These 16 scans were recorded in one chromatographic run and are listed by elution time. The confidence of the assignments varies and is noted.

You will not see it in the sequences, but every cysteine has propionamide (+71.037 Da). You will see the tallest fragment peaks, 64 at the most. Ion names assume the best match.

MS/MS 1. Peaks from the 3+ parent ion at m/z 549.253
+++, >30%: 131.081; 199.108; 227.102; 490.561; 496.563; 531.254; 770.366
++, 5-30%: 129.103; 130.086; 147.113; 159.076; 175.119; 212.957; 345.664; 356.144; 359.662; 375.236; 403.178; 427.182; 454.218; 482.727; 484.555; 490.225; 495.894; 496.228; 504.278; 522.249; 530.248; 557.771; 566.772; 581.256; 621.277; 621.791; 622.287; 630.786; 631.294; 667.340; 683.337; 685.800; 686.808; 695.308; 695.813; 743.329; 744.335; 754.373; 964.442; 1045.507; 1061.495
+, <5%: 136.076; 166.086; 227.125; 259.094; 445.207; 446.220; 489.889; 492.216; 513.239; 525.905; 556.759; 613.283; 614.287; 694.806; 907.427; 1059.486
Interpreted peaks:
y1: 175.119
y3: 375.236
y4: 504.278
y5: 667.340
y6: 754.373
y7: 907.427
y7^2: 454.218
y8: 964.442
y8^2: 482.727
y9: 1061.495
y9^2: 531.254
y10^2: 566.772
y11^2: 631.294
y12^2: 695.813
y13^2: 744.335
y13^3: 496.563
b2: 159.076
y7-H2O^2: 445.207
y9-H2O^2: 522.249
y10-H2O^2: 557.771
y11-H2O^2: 622.287
y12-H2O^2: 686.808
a2: 131.081
internal-PE-CO: 199.108
internal-PE: 227.102
internal-EE: 259.094
internal-PEE: 356.144
internal-PEEA: 427.182
internal-PEEAPG: 581.256
Y immonium: 136.076
Sequence: ASPEEAPGH[Oxidation]SYESLR (prob. 0.70)

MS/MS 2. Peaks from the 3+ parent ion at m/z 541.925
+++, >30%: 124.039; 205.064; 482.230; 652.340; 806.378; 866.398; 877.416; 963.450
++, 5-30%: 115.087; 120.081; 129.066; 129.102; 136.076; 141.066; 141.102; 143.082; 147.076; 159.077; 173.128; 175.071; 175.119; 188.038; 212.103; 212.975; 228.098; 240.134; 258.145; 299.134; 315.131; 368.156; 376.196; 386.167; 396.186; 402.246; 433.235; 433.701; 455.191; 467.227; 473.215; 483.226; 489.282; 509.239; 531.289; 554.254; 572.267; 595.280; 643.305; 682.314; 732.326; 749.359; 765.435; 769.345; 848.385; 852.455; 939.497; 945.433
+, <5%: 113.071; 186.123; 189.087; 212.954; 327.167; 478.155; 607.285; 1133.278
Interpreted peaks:
y1: 175.119
y4: 595.280
y5: 682.314
y6: 769.345
y7: 866.398
y7^2: 433.701
y8: 963.450
y8^2: 482.230
b2: 175.071
y7-H2O: 848.385
y8-H2O: 945.433
y9-NH3^2: 509.239
b3-H2O: 228.098
b4-H2O: 315.131
b5-H2O: 386.167
b7-H2O: 572.267
b8-H2O: 643.305
a2: 147.076
internal-SA-H2O: 141.066
internal-SA: 159.077
internal-ASV-H2O: 240.134
internal-ASV: 258.145
Y immonium: 136.076
Sequence: SSASASVAPPSSYQER (prob. 0.90)
Mods: none
Molecular formula: C67H106N20O27
Backbone bonds with an ion: 7 of 15

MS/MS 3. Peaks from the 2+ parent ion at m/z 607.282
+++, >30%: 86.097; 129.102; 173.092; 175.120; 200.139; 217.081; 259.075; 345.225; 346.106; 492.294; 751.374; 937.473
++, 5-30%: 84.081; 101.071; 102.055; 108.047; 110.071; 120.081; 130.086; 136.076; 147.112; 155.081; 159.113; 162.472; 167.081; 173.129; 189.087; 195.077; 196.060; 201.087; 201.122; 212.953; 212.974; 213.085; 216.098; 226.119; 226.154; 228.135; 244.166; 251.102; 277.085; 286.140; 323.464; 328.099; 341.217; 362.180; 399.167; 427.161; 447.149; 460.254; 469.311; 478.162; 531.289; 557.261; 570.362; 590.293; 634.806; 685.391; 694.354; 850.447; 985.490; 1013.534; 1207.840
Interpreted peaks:
y1: 175.120
y3: 345.225
y4: 460.254
y5: 531.289
y6: 694.354
y7: 751.374
y8: 850.447
y9: 937.473
b2: 277.085
b2-CH4SO: 213.085
b2-H2O: 259.075
b3-H2O: 346.106
a1: 102.055
internal-N[Deamidated]GI: 286.140
L/I immonium: 86.097
Y immonium: 136.076
Sequence: EM[Oxidation]SVGYAN[Deamidated]GIR (prob. 0.99)
Mods: oxidation on M2 and deamidation on N8
Molecular formula: C50H80N14O19S
Backbone bonds with an ion: 8 of 10

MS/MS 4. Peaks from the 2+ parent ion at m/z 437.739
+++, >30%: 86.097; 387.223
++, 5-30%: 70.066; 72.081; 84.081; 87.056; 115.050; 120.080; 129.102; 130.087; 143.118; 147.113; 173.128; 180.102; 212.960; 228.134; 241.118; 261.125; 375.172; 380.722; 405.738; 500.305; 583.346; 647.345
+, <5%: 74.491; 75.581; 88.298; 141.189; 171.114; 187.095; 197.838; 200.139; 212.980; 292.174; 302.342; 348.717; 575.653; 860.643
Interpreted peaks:
y1: 147.113
y3: 387.223
y4: 500.305
y5: 647.345
y6^2: 380.722
b2: 115.050
b3: 228.134
b4: 375.172
y1-H2O: 129.102
y1-NH3: 130.087
y5-CH4SO: 583.346
y6-CH4SO^2: 348.717
a2: 87.056
a3: 200.139
parent-CH4SO^2: 405.738
internal-GI-CO: 143.118
internal-GI: 171.114
internal-PE[Methyl]: 241.118
internal-IM[Oxidation]: 261.125
P immonium: 70.066
K-NH3 immonium: 84.081
L/I immonium: 86.097
Sequence: GGIM[Oxidation]LPE[Methyl]K (prob. 0.90)
Mods: oxidation on M4 and methylation on E7
Molecular formula: C38H67N9O12S
Backbone bonds with an ion: 5 of 7

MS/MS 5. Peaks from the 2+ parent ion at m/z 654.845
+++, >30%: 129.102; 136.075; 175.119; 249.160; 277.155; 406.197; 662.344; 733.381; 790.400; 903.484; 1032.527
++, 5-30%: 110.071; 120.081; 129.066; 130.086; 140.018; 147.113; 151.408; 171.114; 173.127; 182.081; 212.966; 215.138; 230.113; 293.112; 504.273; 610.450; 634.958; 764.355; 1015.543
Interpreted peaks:
y1: 175.119
y4: 504.273
y6: 662.344
y7: 733.381
y8: 790.400
y9: 903.484
y10: 1032.527
b2: 277.155
b3: 406.197
a2: 249.160
internal-GA: 129.066
internal-IG: 171.114
internal-AGT: 230.113
internal-YE: 293.112
Y immonium: 136.075
Sequence: LYEIGAGTSE[Methyl]VR (prob. 0.85)
Mods: methylation on E10
Molecular formula: C57H93N15O20
Backbone bonds with an ion: 7 of 11
Protein's organism: Bos taurus

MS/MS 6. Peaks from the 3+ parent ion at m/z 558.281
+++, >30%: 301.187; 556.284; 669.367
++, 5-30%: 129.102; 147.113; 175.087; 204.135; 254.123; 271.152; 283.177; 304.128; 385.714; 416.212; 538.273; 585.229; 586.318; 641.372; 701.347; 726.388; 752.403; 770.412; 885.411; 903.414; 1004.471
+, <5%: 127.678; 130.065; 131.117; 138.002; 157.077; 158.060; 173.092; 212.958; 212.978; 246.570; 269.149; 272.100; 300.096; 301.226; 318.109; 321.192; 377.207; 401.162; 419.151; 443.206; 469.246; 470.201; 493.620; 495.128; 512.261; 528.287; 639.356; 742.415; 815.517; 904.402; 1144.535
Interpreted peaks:
y1: 147.113
y2: 204.135
y3: 301.187
y4: 416.212
y6: 586.318
y7: 701.347
y8: 903.414
y9: 1004.471
b2: 271.152
b4: 469.246
b5: 556.284
b6: 669.367
b7: 770.412
b7^2: 385.714
b10: 1144.535
y1-H2O: 129.102
y3-H2O: 283.177
y8-H2O: 885.411
y8-H2O^2: 443.206
b2-NH3: 254.123
b5-H2O: 538.273
b7-H2O: 752.403
a5: 528.287
a6: 641.372
a7: 742.415
internal-TW[Oxidation]: 304.128
internal-W[Oxidation]D: 318.109
Sequence: NRPTSITW[Oxidation]DGLDPGK (prob. 0.90)
Mods: oxidation on W8
Molecular formula: C72H113N21O25
Backbone bonds with an ion: 12 of 14
Protein's organism: Bos taurus

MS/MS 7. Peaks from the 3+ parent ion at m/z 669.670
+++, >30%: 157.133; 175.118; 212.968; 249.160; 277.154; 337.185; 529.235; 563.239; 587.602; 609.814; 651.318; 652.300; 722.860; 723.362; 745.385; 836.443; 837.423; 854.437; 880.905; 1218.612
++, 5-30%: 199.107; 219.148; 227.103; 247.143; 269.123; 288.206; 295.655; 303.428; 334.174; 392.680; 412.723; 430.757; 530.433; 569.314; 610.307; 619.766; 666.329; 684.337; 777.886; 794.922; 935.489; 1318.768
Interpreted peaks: none
Sequence: not identified

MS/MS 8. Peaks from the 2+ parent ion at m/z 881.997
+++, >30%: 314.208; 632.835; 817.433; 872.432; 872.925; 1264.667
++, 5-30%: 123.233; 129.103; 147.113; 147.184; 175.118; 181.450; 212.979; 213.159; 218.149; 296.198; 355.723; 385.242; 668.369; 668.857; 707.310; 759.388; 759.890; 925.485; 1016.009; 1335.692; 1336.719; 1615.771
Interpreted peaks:
y1: 175.118
y8: 925.485
y11: 1264.667
y11^2: 632.835
y12: 1335.692
b2: 213.159
b3: 314.208
b3-H2O: 296.198
internal-VTLA: 385.242
Sequence: IVTLAPELGHSQEVIR picked at isotope +1 (prob. 0.90)
Mods: none
Molecular formula: C78H132N22O24
Backbone bonds with an ion: 6 of 15
Protein's organism: Bos taurus

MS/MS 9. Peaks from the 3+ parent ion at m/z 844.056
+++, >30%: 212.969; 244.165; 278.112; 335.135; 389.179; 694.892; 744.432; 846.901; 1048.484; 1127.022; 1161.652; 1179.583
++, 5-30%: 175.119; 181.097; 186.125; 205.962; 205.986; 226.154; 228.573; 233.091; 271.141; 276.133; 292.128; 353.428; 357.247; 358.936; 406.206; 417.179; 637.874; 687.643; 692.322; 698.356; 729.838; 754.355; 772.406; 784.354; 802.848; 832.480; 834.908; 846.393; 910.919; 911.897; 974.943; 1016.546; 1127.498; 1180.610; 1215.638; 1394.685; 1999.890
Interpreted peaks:
y2: 244.165
y3: 357.247
y11: 1215.638
y14^2: 846.393
y15^2: 910.919
y16^2: 974.943
y17^2: 1048.484
b2: 278.112
b3: 335.135
y2-H2O: 226.154
b4-NH3: 417.179
internal-NGV: 271.141
y14^2 M+1: 846.901
Sequence: YNGVFQECCQAEDKGACLLPK picked at isotope +1 (prob. 0.90)
Mods: only the fixed ones
Molecular formula: C108H169N29O35S3
Backbone bonds with an ion: 9 of 20
Protein's organism: Bos taurus

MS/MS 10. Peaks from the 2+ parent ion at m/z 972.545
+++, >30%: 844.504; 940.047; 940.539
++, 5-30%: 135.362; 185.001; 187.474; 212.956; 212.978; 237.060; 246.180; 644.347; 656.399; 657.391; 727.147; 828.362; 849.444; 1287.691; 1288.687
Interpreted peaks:
y2: 246.180
y6: 656.399
b8: 844.504
b12: 1287.691
b12^2: 644.347
b16^2: 849.444
parent-CH4SO^2: 940.047
b12 M+1: 1288.687
Sequence: RFVGLGTLPM[Oxidation]QAPELAVK picked at isotope +1 (prob. 0.60)

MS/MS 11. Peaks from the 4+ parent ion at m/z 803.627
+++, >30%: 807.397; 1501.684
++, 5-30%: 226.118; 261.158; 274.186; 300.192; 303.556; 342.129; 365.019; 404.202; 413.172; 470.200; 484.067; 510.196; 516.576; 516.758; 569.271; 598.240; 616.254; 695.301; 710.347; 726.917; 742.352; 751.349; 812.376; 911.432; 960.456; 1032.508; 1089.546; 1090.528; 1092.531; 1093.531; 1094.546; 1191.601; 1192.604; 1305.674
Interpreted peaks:
y2: 274.186
y6: 710.347
y7: 807.397
y7^2: 404.202
y9: 1032.508
y9^2: 516.758
y14: 1501.684
y14^2: 751.349
b7: 616.254
b9: 812.376
b7-H2O: 598.240
b8-H2O: 695.301
internal-PQ: 226.118
internal-PED: 342.129
internal-PGWE: 470.200
internal-PGWEV: 569.271
Sequence: AAEGSEAPVVETPGWEVPEDAGPQPGSYEVR picked at isotope +1 (prob. 0.90)
Mods: none
Molecular formula: C140H208N36O51
Backbone bonds with an ion: 7 of 30
Protein's organism: Bos taurus

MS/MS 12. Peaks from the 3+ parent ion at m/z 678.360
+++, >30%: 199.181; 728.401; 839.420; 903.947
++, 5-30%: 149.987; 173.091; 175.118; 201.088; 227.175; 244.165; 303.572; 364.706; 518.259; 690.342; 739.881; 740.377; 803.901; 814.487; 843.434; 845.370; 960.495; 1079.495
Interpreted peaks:
y1: 175.118
y4: 518.259
y6: 728.401
y6^2: 364.706
y13^2: 690.342
y14^2: 739.881
y15^2: 803.901
y16^2: 839.420
y17^2: 903.947
y18^2: 960.495
b2: 227.175
a2: 199.181
internal-EA-CO: 173.091
internal-EA: 201.088
Sequence: LLEAQVASGSLVDPLTNQR plus a sodium ion in place of a proton (+21.982 Da), site not determined (prob. 0.90)
Protein's organism: Bos taurus

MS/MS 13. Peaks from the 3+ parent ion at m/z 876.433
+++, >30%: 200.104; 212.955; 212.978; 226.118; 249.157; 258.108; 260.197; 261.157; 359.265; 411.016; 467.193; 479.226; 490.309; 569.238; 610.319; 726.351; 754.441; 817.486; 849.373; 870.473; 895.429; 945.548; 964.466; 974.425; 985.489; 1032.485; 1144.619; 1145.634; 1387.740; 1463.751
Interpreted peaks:
y2: 260.197
y3: 359.265
y4: 490.309
y7: 817.486
y8: 945.548
y10: 1144.619
y12: 1387.740
Sequence: GSAM[Oxidation]QASPLMFTDQAQQDVIMVLK picked at isotope +2 (prob. 0.50) or GSAMQASPLM[Oxidation]FTDQAQQDVIMVLK picked at isotope +2 (prob. 0.35)
The peaks do not settle the modification site.
Protein's organism: Bos taurus

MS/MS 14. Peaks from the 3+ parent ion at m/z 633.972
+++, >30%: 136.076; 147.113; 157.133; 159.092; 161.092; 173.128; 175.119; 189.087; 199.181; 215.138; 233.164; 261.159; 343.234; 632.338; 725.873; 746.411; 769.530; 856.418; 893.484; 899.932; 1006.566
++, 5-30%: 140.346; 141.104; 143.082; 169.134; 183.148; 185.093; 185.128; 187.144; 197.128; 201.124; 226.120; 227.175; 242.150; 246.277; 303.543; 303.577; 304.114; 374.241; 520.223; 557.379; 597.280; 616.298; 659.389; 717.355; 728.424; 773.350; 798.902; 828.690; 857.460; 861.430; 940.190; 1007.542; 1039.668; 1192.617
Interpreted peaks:
y1: 147.113
y3: 343.234
y7: 728.424
y8: 857.460
y11: 1192.617
y12^2: 632.338
y14^2: 798.902
y15^2: 856.418
y16^2: 899.932
b2: 189.087
b3: 304.114
a2: 161.092
W immonium: 159.092
Sequence: TSDFWAALEEASNLPVK with a sodium ion in place of a proton (+21.982 Da); the site is not settled (prob. 0.90)
Protein's organism: Bos taurus

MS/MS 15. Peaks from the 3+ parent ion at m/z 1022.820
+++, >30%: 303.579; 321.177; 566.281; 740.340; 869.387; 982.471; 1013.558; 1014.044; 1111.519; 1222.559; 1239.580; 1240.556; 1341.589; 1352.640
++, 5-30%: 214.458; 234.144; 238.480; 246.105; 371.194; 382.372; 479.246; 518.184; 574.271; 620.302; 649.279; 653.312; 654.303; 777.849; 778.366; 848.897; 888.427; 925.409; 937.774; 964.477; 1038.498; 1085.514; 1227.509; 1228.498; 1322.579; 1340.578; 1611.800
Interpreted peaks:
y2: 234.144
y3: 321.177
y5: 479.246
y6: 566.281
y7: 653.312
y8: 740.340
y9: 869.387
y10: 982.471
y11: 1111.519
y12: 1239.580
y13: 1352.640
y16: 1611.800
b6: 649.279
b12: 1227.509
b13: 1340.578
y10-H2O: 964.477
y12-NH3: 1222.559
b5-H2O: 518.184
b13-H2O: 1322.579
internal-LQE: 371.194
b13 M+1: 1341.589
Sequence: EGFDSISSSSTELLTSALQELESSSSASSK picked at isotope +2 (prob. 0.99)
Mods: none
Molecular formula: C126H206N32O56
Backbone bonds with an ion: 15 of 29
Protein's organism: Bos taurus

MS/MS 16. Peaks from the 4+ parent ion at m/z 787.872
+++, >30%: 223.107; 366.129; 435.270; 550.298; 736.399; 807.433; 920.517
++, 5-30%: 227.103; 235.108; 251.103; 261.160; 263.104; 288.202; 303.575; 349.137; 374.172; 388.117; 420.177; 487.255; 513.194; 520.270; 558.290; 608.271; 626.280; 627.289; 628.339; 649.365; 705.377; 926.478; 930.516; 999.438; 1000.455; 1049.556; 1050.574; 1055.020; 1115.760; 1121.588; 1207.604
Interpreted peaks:
y2: 288.202
y3: 435.270
y4: 550.298
y5: 649.365
y6: 736.399
y7: 807.433
y8: 920.517
y9: 1049.556
b2: 251.103
b3: 366.129
b4: 513.194
b5: 626.280
b8: 999.438
b5-H2O: 608.271
a2: 223.107
internal-PE: 227.103
internal-DF-CO: 235.108
internal-FL: 261.160
internal-DF: 263.104
internal-PEF: 374.172
internal-FLPE: 487.255
internal-PEFLA: 558.290
b5 M+1: 627.289
Sequence: SYDFLPEFLASTQEM[Oxidation]YSAELASVDFLR picked at isotope +3 (prob. 0.80) or SYDFLPEFLASTQ[Deamidated]EM[Oxidation]YSAELASVDFLR picked at isotope +2 (prob. 0.15)
Deamidation and a 13C precursor both add about 1 Da.
Protein's organism: Bos taurus

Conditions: The sample is from Bos taurus. The sample: strain: German Holstein; material: kidney cortex and medulla; medium: total mixed ration, 15% crude protein. Digestion of the proteins employed trypsin. The mass spectrometer used for acquisition was Q Exactive HF.